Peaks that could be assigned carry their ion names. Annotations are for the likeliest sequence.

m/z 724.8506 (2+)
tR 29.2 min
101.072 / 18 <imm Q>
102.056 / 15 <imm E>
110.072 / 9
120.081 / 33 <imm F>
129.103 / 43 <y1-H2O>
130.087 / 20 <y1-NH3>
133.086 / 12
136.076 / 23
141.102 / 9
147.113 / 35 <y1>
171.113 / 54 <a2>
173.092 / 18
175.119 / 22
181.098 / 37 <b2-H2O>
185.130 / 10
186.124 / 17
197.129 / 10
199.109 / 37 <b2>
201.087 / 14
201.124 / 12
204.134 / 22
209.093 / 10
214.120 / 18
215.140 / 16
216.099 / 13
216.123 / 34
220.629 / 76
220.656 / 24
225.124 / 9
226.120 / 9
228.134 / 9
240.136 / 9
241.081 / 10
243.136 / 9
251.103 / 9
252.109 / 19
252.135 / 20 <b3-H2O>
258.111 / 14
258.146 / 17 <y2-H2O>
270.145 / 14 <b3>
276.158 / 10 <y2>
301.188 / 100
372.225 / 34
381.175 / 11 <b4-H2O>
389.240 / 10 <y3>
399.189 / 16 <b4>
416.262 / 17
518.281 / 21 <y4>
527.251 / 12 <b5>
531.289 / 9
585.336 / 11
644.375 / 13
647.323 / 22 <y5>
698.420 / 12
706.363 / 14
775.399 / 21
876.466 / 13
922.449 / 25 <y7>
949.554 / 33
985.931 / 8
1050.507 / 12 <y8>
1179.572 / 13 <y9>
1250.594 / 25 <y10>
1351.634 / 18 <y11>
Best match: PTAEQFQEELEK
How sure: very strong, 99%
Modified residues: none | Chemical formula: C63H97N15O24 | Monoisotopic mass: 1447.6831 Da | Mass error: +2.5 ppm | Termini: one end was not made by the enzyme | Order not fixed by the main ion series: F6-Q7

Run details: Digestion of the proteins employed trypsin. Acquired on Q Exactive HF with HCD.